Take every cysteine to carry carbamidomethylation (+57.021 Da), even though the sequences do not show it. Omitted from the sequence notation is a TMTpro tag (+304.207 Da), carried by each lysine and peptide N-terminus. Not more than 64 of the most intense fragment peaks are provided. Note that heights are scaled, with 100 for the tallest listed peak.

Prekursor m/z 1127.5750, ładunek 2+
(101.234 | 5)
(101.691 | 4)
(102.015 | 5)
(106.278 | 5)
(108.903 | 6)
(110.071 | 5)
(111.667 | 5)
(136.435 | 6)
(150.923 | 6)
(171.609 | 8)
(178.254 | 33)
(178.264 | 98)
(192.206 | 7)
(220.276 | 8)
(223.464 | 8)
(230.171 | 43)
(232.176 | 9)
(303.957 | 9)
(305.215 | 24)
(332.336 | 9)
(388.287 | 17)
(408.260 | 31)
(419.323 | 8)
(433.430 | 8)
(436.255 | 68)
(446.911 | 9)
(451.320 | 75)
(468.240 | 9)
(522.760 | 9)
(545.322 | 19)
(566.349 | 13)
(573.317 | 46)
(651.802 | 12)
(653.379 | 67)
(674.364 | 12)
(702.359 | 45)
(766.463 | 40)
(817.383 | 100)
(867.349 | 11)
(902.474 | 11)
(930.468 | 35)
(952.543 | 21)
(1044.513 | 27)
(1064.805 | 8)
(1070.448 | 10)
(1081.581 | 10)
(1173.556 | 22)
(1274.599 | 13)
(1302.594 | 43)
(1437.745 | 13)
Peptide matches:
1. MHEDINEEWISDK, probability 0.99
Formula: C86[13C]14H154N20[15N]4O32S; Intensity explained: 68%; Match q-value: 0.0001; Organism: Mus musculus; Measured neutral mass: 2253.135 Da; Order not fixed by the main ion series: none
Fragment assignments: imm. H 110.071, whole tag 305.215, a1 408.260, b1 436.255, y1 451.320, b6 2+ 522.760, a2 545.322, y2 566.349, b2 573.317, b8 2+ 651.802, y3 653.379, a3 674.364, b3 702.359, y4 766.463, b4 817.383, a5 902.474, b5 930.468, y5 952.543, b6 1044.513, y6 1081.581, b7 1173.556, a8 1274.599, b8 1302.594, y9 1437.745

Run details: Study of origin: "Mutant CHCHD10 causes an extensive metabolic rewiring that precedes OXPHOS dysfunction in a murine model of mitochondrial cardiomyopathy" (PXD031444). Sample origin: Mus musculus. Sample conditions: material: heart. The protein sample was treated with trypsin for digestion. Acquired on Orbitrap Fusion Lumos with HCD.